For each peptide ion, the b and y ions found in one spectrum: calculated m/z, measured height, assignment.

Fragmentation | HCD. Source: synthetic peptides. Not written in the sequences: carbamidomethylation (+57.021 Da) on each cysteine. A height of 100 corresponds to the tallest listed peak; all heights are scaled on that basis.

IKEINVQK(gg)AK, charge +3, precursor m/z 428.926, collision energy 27
<147.113, 16> [y1]
<218.150, 26> [y2]
<242.186, 11> [b2]
<294.677, 6> [y4++]
<299.682, 11> [b5++]
<344.211, 9> [y5++]
<349.216, 10> [b6++]
<371.229, 14> [b3]
<460.288, 100> [y3]
<484.313, 8> [b4]
<522.296, 4> [y8++]
<586.343, 48> [y9++]
<588.346, 75> [y4]
<598.356, 43> [b5]
<687.415, 22> [y5]
<697.424, 26> [b6]
<801.458, 11> [y6]

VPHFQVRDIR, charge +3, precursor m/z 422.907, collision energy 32
<175.119, 10> [y1]
<197.128, 4> [b2]
<288.203, 100> [y2]
<393.733, 4> [y6++]
<403.230, 3> [y3]
<467.267, 40> [y7++]
<535.796, 46> [y8++]
<584.323, 15> [y9++]

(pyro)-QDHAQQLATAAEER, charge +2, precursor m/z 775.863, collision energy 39
<175.119, 21> [y1]
<304.162, 22> [y2]
<364.125, 100> [b3]
<433.204, 3> [y3]
<435.162, 33> [b4]
<504.241, 5> [y4]
<563.221, 22> [b5]
<575.278, 6> [y5]
<676.326, 10> [y6]
<691.279, 12> [b6]
<747.363, 19> [y7]
<804.363, 3> [b7]
<860.447, 16> [y8]
<875.401, 1> [b8]
<988.506, 13> [y9]
<1116.564, 11> [y10]
<1187.601, 8> [y11]

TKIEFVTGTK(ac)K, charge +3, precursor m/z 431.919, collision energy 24
<147.113, 2> [y1]
<230.150, 6> [b2]
<238.147, 1> [y4++]
<288.671, 24> [y5++]
<310.176, 3> [b5++]
<317.218, 6> [y2]
<338.205, 1> [y6++]
<359.710, 4> [b6++]
<410.234, 4> [b7++]
<418.266, 10> [y3]
<472.277, 6> [b4]
<475.287, 46> [y4]
<489.269, 3> [b9++]
<576.335, 100> [y5]
<619.345, 53> [b5]
<675.404, 4> [y6]
<718.413, 18> [b6]